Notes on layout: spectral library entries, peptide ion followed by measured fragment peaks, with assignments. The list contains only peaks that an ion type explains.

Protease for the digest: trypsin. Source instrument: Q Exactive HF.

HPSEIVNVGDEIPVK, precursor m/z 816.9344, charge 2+
* 235.119=100 [b_2]
* 343.234=94 [y_3]
* 807.928=79 [precursor-H2O^2+]
* 1398.752=30 [y_13]
* 147.113=26 [y_1]
* 1272.615=25 [b_12-H2O]
* 1290.628=24 [b_12]
* 1159.537=22 [b_11-H2O]
* 757.412=20 [y_7]
* 129.102=19 [y_1-H2O]
* 1177.547=18 [b_11]
* 456.319=16 [y_4]
* 1069.591=15 [y_10]
* 970.515=14 [y_9]
* 197.128=13 [internal PV]
* 169.133=12 [internal PV-CO]
* 1380.735=12 [y_13-H2O]
* 314.135=10 [internal PSE]
* 585.362=10 [y_5]
* 1495.816=10 [y_14]
* 1030.492=10 [b_10-H2O]
* 130.086=9 [y_1-NH3]
* 876.465=9 [b_8]
* 1311.724=8 [y_12]
* 748.907=8 [y_14^2+ 13C]
* 1182.674=7 [y_11]
* 739.404=7 [y_7-H2O]
* 777.393=7 [b_7]
* 246.182=5 [y_2]
* 663.349=5 [b_6]
* 427.219=5 [internal PSEI]
* 296.125=5 [internal PSE-H2O]
* 748.405=5 [y_14^2+]
* 856.485=4 [y_8]
* 759.393=4 [b_7-H2O]
* 526.285=4 [y_10-H2O^2+]
Confidence in the match: near certain, 99%

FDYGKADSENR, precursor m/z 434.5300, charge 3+
* 120.081=100 [imm. F]
* 691.301=43 [y_6]
* 520.244=19 [y_9^2+]
* 438.712=18 [y_8^2+]
* 186.124=15 [internal GK]
* 620.263=15 [y_5]
* 577.756=13 [y_10^2+]
* 235.108=13 [a_2]
* 136.076=12 [imm. Y]
* 175.119=11 [y_1]
* 251.103=10 [internal DY-CO]
* 876.421=8 [y_8]
* 410.200=7 [y_7^2+]
* 682.313=7 [b_6]
* 263.105=6 [b_2]
* 819.389=3 [y_7]
* 664.311=3 [b_6-H2O]
* 568.754=3 [y_10-H2O^2+]
* 420.223=3 [internal YGKA]
* 279.098=2 [internal DY]
* 602.250=2 [y_5-H2O]
* 349.187=2 [internal YGK]
* 569.246=2 [y_10-NH3^2+]
Confidence in the match: near certain, 98%

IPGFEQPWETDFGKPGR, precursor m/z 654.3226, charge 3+
* 329.193=100 [y_3]
* 645.318=87 [y_11^2+]
* 616.627=83 [y_16^3+]
* 661.378=82 [y_6]
* 877.450=70 [y_8]
* 514.311=65 [y_5]
* 1289.621=64 [y_11]
* 559.250=62 [internal PGFEQ]
* 1006.494=44 [y_9]
* 672.331=40 [b_6]
* 700.837=34 [y_12-NH3^2+]
* 431.190=32 [internal PGFE]
* 331.192=31 [y_6^2+]
* 155.082=31 [internal PG]
* 876.409=30 [y_15^2+ 13C]
* 413.182=30 [internal PWE]
* 284.139=28 [internal PW]
* 302.150=28 [internal PGF]
* 175.119=24 [y_1]
* 159.092=22 [imm. W]
* 439.230=21 [y_8^2+]
* 924.436=20 [y_16^2+]
* 955.464=20 [b_8]
* 256.144=18 [internal PW-CO]
* 700.340=17 [y_12-H2O^2+]
* 875.909=17 [y_15^2+]
* 636.312=15 [y_11-H2O^2+]
* 268.164=15 [b_3]
* 629.253=15 [internal PWETD]
* 448.219=14 [internal DFGK]
* 596.788=13 [y_10^2+]
Confidence in the match: near certain, 99%

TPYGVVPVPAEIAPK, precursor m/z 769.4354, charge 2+
* 921.539=100 [y_9]
* 518.261=38 [b_5]
* 136.076=38 [imm. Y]
* 1020.610=36 [y_10]
* 725.420=28 [y_7]
* 244.165=24 [y_2]
* 419.191=23 [b_4]
* 617.328=21 [b_6]
* 490.266=21 [a_5]
* 1176.698=17 [y_12]
* 129.102=16 [y_1-H2O]
* 417.213=15 [internal PYGV]
* 500.252=15 [b_5-H2O]
* 599.320=14 [b_6-H2O]
* 482.262=13 [internal PAEIA]
* 171.113=13 [a_2]
* 320.161=11 [internal YGV]
* 589.335=11 [a_6]
* 516.282=11 [internal PYGVV]
* 318.145=10 [internal PYG]
* 362.173=9 [b_3]
* 199.107=9 [b_2]
* 1339.762=9 [y_13]
* 298.140=9 [internal PAE]
* 607.340=9 [internal PVPAEI]
* 813.448=7 [b_8]
* 411.224=7 [internal PAEI]
* 1119.678=7 [y_11]
* 233.129=6 [internal PY-CO]
* 315.203=6 [y_3]
* 261.124=6 [internal PY]
* 344.161=6 [b_3-H2O]
* 226.154=5 [y_2-H2O]
* 221.092=5 [internal YG]
* 147.113=5 [y_1]
* 197.129=4 [internal VP]
* 428.288=4 [y_4]
* 130.086=4 [y_1-NH3]
* 494.263=4 [internal PVPAE]
Confidence in the match: near certain, 99%